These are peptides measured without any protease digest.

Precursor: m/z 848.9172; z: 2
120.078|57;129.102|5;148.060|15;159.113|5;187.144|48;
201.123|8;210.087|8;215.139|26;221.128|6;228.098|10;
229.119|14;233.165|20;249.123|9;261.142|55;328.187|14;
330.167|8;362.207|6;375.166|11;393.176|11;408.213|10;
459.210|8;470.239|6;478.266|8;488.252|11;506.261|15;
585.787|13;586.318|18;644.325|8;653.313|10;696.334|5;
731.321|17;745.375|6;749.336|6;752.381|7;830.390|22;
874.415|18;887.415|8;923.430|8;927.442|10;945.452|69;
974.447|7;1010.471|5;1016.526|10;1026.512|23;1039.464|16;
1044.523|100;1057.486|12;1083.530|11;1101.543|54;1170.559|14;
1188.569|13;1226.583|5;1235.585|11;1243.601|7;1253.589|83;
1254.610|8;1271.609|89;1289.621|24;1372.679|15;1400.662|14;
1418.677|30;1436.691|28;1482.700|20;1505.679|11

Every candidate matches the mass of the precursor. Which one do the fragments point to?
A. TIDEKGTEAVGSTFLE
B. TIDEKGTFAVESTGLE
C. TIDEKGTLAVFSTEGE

A; TIDEKGTEAVGSTFLE. A count of matched b and y ions gives 18 for A, 9 for B and 7 for C.

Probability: 0.99
Peak annotations:
1044.52	b10
1271.61	b13-H2O
945.45	b9
261.14	y2
1101.54	b11
187.14	a2
1418.68	b14-H2O
1436.69	b14
215.14	b2
1289.62	b13
1026.51	b10-H2O
1482.70	y14
874.42	b8
148.06	y1
229.12	int ID
1170.56	b12-H2O
585.79	b12-H2O++
1188.57	b12
393.18	int GSTF
1083.53	b11-H2O
1016.53	a10
408.21	y3
927.44	b9-H2O
653.31	y6
249.12	int TF
201.12	int ID-CO
644.33	b6
459.21	b4
330.17	b3
752.38	y7
362.21	int TFL
745.38	b7
221.13	int TF-CO